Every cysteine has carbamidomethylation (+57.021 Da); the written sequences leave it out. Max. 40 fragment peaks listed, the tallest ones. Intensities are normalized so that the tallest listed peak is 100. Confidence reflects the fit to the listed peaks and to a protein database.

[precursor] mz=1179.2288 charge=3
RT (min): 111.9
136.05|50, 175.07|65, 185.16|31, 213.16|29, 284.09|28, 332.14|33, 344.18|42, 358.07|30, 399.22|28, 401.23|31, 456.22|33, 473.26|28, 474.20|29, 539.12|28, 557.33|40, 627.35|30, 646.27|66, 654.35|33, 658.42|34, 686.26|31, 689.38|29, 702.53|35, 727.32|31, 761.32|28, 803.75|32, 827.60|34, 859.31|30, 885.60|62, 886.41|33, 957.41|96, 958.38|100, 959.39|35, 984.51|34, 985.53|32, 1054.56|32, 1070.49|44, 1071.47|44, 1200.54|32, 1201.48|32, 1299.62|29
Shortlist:
- VGTAEEVAGAVSFLASEDASYIAGAVIPVDGGMGMGH | high
Mods: none
Chemical formula: C153H239N39O53S2
Precursor error: -0.0 ppm
Bonds covered: 9 of 36
Protein's organism: Mycolicibacterium smegmatis
Fragment matches:
136.05|50 <imm. Y>, 175.07|65 <n/a>, 185.16|31 <n/a>, 213.16|29 <y2+>, 284.09|28 <n/a>, 332.14|33 <n/a>, 344.18|42 <y3+>, 358.07|30 <n/a>, 399.22|28 <n/a>, 401.23|31 <y4+>, 456.22|33 <n/a>, 473.26|28 <n/a>, 474.20|29 <n/a>, 539.12|28 <n/a>, 557.33|40 <n/a>, 627.35|30 <n/a>, 646.27|66 <y7+>, 654.35|33 <n/a>, 658.42|34 <n/a>, 686.26|31 <b7+>, 689.38|29 <n/a>, 702.53|35 <n/a>, 727.32|31 <n/a>, 761.32|28 <y8+>, 803.75|32 <n/a>, 827.60|34 <n/a>, 859.31|30 <n/a>, 885.60|62 <n/a>, 886.41|33 <n/a>, 957.41|96 <y10+>, 958.38|100 <n/a>, 959.39|35 <n/a>, 984.51|34 <b11+>, 985.53|32 <n/a>, 1054.56|32 <n/a>, 1070.49|44 <y11+>, 1071.47|44 <n/a>, 1200.54|32 <n/a>, 1201.48|32 <n/a>, 1299.62|29 <n/a>

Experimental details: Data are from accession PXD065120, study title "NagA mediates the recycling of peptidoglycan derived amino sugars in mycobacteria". Organism of origin: Mycolicibacterium smegmatis. Recorded for this sample: material: whole cells; medium: Middlebrook 7H9; time: mid-exponential phase (OD600 0.8); genotype: wild type. The digest was prepared with trypsin. Measured on Orbitrap Fusion. MS2 resolution: low (0.5 m/z tolerance).